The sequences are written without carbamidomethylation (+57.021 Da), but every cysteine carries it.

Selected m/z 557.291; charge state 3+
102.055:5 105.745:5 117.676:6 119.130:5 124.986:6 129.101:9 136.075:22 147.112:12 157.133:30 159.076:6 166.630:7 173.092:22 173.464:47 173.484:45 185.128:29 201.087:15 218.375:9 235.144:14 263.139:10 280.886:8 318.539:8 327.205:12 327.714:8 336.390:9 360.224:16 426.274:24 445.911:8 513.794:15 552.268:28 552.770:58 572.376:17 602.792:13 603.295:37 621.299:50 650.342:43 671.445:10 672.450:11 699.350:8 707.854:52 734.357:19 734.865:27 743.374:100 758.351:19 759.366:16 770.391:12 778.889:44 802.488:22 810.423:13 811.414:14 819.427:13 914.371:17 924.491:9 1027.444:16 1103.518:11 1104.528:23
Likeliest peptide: LAADGTDSHMVLVNVK [99%]
PTMs: none; Chemical formula: C71H120N20O24S; Cleavages seen: 10 of 15; Neutral mass: 1668.851 Da; Order not shown by the fragments: G5-D7, S8-H9, L12-V13, N14-V15
Explained peaks:
- 147.112: y1
- 360.224: y3
- 572.376: y5
- 671.445: y6
- 802.488: y7
- 513.794: y9^2+
- 650.342: y12^2+
- 707.854: y13^2+
- 743.374: y14^2+
- 778.889: y15^2+
- 185.128: b2
- 129.101: y1-H2O
- 327.714: y6-NH3^2+
- 734.865: y14-NH3^2+
- 157.133: a2
- 159.076: internal GT
- 327.205: internal LVN
- 426.274: internal VLVN

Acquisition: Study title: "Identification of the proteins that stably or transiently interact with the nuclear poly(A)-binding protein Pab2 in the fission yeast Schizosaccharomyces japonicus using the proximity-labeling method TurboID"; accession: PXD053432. The sample under study is from Schizosaccharomyces japonicus. The sample: material: vegetative cells; genotype: Pab2-TurboID fusion; treatment: bait: Pab2-TurboID proximity labeling; extract: streptavidin enrichment of biotinylated proteins. Cleavage enzyme: trypsin. Spectra were recorded on Orbitrap Fusion using HCD fragmentation.